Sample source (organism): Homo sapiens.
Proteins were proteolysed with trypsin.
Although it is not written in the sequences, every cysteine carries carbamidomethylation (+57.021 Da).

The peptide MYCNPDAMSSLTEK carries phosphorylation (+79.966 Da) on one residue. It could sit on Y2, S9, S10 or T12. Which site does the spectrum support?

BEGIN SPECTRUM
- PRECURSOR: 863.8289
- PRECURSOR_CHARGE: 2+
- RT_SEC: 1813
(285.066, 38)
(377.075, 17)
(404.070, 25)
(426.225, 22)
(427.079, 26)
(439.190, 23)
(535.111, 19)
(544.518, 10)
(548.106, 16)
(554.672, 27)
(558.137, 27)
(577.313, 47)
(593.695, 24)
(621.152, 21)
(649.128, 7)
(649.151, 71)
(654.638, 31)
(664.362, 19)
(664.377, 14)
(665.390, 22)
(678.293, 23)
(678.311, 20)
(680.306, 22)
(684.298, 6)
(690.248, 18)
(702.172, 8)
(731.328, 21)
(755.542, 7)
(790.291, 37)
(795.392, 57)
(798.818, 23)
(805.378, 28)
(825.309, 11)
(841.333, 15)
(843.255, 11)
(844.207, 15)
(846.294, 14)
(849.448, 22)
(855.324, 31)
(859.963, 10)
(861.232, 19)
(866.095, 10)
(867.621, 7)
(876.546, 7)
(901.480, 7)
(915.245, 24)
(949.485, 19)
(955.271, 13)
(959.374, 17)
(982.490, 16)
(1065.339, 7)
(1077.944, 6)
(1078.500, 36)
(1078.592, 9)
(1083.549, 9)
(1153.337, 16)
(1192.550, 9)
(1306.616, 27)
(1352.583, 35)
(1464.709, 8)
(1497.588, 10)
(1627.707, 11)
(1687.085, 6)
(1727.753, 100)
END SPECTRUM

Fits Y2, not S9: b4 at 649.151, y7 at 795.392 and y10 at 1078.500. The signal assigned to y5 at 577.313, b4 at 649.151 and y7 at 795.392 is compatible with Y2 and not with S10. Y2, not T12, is consistent with y5 at 577.313, b4 at 649.151 and y7 at 795.392. The answer is Y2, corresponding to MY[+79.9663]CNPDAMSSLTEK.

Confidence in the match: high, 99%
Labelled peaks: {"b4": 649.15, "y7": 795.39, "y5": 577.31, "y10": 1078.50, "y12": 1352.58, "precursor-NH3^2": 855.32, "b7-NH3": 915.25, "a4": 621.15, "b3": 535.11, "b6": 861.23, "b6-NH3": 844.21, "y11": 1192.55}